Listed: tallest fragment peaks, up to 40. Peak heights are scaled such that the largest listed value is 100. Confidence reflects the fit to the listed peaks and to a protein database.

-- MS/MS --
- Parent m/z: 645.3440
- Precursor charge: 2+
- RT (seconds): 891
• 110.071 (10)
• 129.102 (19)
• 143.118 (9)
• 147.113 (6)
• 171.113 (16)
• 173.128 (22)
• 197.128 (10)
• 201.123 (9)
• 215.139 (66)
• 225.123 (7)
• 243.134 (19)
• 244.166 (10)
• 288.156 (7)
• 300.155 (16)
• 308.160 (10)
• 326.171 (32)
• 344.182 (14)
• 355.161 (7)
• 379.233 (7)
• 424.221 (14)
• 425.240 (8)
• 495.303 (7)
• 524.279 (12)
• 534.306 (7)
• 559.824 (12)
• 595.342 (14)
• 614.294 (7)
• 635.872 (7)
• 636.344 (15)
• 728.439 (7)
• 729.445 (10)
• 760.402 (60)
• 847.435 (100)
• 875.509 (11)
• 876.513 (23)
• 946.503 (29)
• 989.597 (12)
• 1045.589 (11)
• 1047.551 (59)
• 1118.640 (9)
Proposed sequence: EITVSPEQMKK (99%)
Modified residues: none
Calculated mass: 1288.6697 Da
Mass error: +2.9 ppm
Explained intensity: 69%
Backbone bonds with an ion: 6 of 10
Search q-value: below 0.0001
Source protein: Peptidyl-prolyl cis-trans isomerase (Amuc_1282, B2URM2)
Precursor neutral mass: 1288.673 Da
Order taken from the database: E1-I2, P6-E7, Q8-K10
Labelled peaks: 147.113 (y(1)) | 534.306 (y(4)) | 760.402 (y(6)) | 847.435 (y(7)) | 424.221 (y(7)++) | 946.503 (y(8)) | 1047.551 (y(9)) | 524.279 (y(9)++) | 243.134 (b(2)) | 344.182 (b(3)) | 129.102 (y(1)-H2O) | 225.123 (b(2)-H2O) | 326.171 (b(3)-H2O) | 425.240 (b(4)-H2O) | 215.139 (a(2)) | 173.128 (internal TV-CO) | 201.123 (internal TV) | 288.156 (internal TVS) | 355.161 (internal PEQ) | 614.294 (internal PEQMK)

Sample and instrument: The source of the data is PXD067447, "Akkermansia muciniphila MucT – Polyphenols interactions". organism=Akkermansia muciniphila ATCC BAA-835. Conditions of this sample: strain: MucT (ATCC BAA-835); material: cells; medium: basal medium; treatment: vehicle control; time: 12 h. Digestion protease: trypsin. Precursors were fragmented using HCD; instrument: Orbitrap Exploris 480.